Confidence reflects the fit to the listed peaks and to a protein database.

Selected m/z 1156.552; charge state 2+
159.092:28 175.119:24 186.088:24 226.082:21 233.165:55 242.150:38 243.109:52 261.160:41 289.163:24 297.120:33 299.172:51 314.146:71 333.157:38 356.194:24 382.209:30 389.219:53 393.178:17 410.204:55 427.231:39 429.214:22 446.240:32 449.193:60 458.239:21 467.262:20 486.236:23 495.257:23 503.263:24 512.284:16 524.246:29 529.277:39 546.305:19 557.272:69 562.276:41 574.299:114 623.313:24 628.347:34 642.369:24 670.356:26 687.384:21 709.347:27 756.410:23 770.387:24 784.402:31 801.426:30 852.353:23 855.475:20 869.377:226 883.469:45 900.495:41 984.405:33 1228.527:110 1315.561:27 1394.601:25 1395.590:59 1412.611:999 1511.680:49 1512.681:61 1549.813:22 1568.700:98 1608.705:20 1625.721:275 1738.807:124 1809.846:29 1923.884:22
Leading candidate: FLQNALGGVPSPFDC[Carbamidomethyl]FLC[Carbamidomethyl]NR, probability 99%
Modifications: carbamidomethylation on C15 and carbamidomethylation on C18; Formula: C103H154N28O29S2; Theoretical neutral mass: 2311.0878 Da; Cleavages seen: 17 of 19; Taxon: Dicentrarchus labrax
Assignments:
  175.119 y_1
  289.163 y_2
  449.193 y_3
  562.276 y_4
  709.347 y_5
  869.377 y_6
  984.405 y_7
  1228.527 y_9
  1315.561 y_10
  1412.611 y_11
  1511.680 y_12
  1568.700 y_13
  1625.721 y_14
  1738.807 y_15
  1809.846 y_16
  1923.884 y_17
  261.160 b_2
  389.219 b_3
  503.263 b_4
  574.299 b_5
  687.384 b_6
  801.426 b_8
  900.495 b_9
  852.353 y_6-NH3
  1394.601 y_11-H2O
  1395.590 y_11-NH3
  1608.705 y_14-NH3
  486.236 b_4-NH3
  557.272 b_5-NH3
  670.356 b_6-NH3
  784.402 b_8-NH3
  883.469 b_9-NH3
  233.165 a_2
  546.305 a_5
  186.088 internal NA
  242.150 internal LQ
  243.109 internal QN
  299.172 internal NAL
  314.146 internal QNA
  356.194 internal LQN
  427.231 internal LQNA
  429.214 internal PSPF
  1512.681 y_12 13C

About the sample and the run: Sample species: Dicentrarchus labrax. Sample details: material: liver; time: 85 days of feeding. Enzymatic digestion was performed using trypsin. Analysis was carried out on Q Exactive.